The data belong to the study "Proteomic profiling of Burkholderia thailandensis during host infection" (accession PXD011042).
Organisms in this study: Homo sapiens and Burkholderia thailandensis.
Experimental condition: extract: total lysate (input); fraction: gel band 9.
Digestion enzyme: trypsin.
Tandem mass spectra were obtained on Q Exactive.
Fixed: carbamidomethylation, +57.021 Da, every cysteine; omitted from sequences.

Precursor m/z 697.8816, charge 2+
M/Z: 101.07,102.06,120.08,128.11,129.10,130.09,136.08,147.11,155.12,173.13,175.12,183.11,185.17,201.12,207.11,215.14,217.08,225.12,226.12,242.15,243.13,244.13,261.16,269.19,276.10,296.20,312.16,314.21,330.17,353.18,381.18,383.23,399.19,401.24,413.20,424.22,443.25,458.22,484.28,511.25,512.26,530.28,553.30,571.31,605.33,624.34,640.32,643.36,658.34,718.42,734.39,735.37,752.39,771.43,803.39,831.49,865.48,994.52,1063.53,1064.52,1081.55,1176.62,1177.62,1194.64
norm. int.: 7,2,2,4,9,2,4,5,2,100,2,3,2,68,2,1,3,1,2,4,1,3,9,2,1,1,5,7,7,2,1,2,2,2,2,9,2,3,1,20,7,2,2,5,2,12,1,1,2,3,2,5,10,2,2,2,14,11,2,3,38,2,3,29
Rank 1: TVISELQLSYNK - firm, 99%
Error: +2.4 ppm
Bond coverage: 10 of 11
Protein: ATP synthase gamma chain (atpG, Q2STE8)
Position in protein: 260-271
Assignments: {"imm Q": 101.07, "imm E": 102.06, "y1-H2O+": 129.10, "y1-NH3+": 130.09, "imm Y": 136.08, "y1+": 147.11, "a2+": 173.13, "b2-H2O+": 183.11, "b2+": 201.12, "internal EL-CO": 215.14, "internal SE": 217.08, "internal EL-H2O": 225.12, "internal LQ": 242.15, "internal EL": 243.13, "y2-NH3+": 244.13, "y2+": 261.16, "b3-H2O+": 296.20, "internal ISE-H2O": 312.16, "b3+": 314.21, "internal ISE": 330.17, "b4-H2O+": 383.23, "b4+": 401.24, "y3+": 424.22, "internal ISEL": 443.25, "internal SELQ": 458.22, "internal ELQL": 484.28, "y4+": 511.25, "b5+": 530.28, "y5+": 624.34, "b6+": 643.36, "y6-H2O+": 734.39, "y6-NH3+": 735.37, "y6+": 752.39, "b7+": 771.43, "y7+": 865.48, "y8+": 994.52, "y9-NH3+": 1064.52, "y9+": 1081.55, "y10-H2O+": 1176.62, "y10-NH3+": 1177.62, "y10+": 1194.64}